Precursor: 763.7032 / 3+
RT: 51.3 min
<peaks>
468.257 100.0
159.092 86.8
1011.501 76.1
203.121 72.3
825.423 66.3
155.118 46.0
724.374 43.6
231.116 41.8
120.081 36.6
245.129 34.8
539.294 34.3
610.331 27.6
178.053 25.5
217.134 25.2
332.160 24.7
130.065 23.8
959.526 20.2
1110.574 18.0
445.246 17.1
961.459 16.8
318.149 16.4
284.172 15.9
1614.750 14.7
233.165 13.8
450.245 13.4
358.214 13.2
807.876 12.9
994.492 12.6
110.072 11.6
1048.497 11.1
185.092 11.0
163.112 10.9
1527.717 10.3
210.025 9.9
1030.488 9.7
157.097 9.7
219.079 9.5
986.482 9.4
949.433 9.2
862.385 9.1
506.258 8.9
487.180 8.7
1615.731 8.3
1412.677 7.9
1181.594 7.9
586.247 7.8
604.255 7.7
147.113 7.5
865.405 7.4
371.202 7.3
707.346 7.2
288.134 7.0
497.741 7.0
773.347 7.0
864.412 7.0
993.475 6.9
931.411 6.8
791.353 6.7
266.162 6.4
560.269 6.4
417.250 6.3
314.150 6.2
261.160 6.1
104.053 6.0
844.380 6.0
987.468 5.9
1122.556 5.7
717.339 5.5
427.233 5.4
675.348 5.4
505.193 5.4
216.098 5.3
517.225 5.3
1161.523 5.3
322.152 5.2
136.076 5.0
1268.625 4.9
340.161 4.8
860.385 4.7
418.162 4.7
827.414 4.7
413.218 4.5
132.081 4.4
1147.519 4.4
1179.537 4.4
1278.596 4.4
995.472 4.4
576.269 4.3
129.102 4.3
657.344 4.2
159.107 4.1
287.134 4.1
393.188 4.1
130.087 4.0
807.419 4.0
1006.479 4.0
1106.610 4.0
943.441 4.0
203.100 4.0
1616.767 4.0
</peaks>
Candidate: VMSPFLSN(deam)GSSAVWTNAAPSHK, 98%
Modified residues: deamidation on N8
Mass error: -0.8 ppm
Matched intensity: 73%
Bond coverage: 18 of 21
Precursor neutral mass: 2288.088 Da
Ion assignments: {"104.053": "Imm-M", "110.072": "Imm-H", "120.081": "Imm-F", "129.102": "y1-H2O", "130.087": "y1-NH3", "147.113": "y1", "157.097": "int. SP-CO", "159.092": "Imm-W", "185.092": "int. SP", "203.121": "a2", "216.098": "int. TN", "217.134": "int. PF-CO", "219.079": "int. MS", "231.116": "b2", "233.165": "int. FL-CO", "245.129": "int. PF", "261.160": "int. FL", "266.162": "y2-H2O", "284.172": "y2", "287.134": "int. TNA", "288.134": "int. WT", "314.150": "int. SPF-H2O", "318.149": "b3", "322.152": "int. PSH", "332.160": "int. SPF", "358.214": "int. PFL", "371.202": "y3", "393.188": "int. APSH", "413.218": "y8++", "445.246": "int. SPFL", "450.245": "y4-H2O", "468.257": "y4", "497.741": "y9-NH3++", "506.258": "y9++", "539.294": "y5", "560.269": "int. PFLSN(deam)", "610.331": "y6", "657.344": "b6-H2O", "675.348": "b6", "707.346": "y7-NH3", "724.374": "y7", "807.419": "y8-H2O", "807.876": "y16++", "825.423": "y8", "860.385": "b8-NH3", "864.412": "y17++", "986.482": "y19++", "1011.501": "y9", "1110.574": "y10", "1161.523": "b12-H2O", "1179.537": "b12", "1181.594": "y11", "1268.625": "y12", "1278.596": "b13", "1412.677": "y14", "1527.717": "y15", "1614.750": "y16"}

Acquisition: The protein sample was treated with trypsin for digestion. Tandem mass spectra were obtained on Q Exactive by means of HCD fragmentation.